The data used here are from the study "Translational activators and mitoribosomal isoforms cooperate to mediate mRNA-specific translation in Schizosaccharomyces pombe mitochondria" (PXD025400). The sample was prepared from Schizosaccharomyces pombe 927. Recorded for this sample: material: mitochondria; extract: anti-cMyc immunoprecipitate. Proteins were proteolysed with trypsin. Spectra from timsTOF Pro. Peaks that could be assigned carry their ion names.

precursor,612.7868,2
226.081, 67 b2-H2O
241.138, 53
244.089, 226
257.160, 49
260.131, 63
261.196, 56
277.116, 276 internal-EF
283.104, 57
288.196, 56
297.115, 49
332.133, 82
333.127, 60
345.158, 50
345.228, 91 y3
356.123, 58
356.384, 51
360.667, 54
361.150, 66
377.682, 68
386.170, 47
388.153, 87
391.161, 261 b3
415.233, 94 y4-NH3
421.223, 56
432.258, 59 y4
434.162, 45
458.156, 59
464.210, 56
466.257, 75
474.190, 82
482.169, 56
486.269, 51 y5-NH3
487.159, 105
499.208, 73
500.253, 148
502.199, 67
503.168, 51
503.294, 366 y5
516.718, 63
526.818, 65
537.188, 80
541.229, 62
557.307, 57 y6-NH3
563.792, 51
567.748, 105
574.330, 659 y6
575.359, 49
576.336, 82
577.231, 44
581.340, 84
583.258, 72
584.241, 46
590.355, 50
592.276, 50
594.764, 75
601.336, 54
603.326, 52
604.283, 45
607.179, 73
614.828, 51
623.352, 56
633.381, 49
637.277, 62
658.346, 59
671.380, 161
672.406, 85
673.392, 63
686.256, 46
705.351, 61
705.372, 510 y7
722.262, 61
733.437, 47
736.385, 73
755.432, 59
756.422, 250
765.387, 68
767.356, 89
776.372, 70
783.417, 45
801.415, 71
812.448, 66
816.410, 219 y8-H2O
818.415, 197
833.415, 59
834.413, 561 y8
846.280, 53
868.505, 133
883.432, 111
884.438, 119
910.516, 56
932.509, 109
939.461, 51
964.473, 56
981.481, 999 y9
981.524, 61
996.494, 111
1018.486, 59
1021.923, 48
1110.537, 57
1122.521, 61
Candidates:
- NEFEMAASGLR - 0.99
Source protein: Calcium-transporting ATPase 1 (pmr1, O59868)
Position in protein: 489-499
Taxon: Schizosaccharomyces pombe
Stretches of unproven order: N1-E2, G9-R11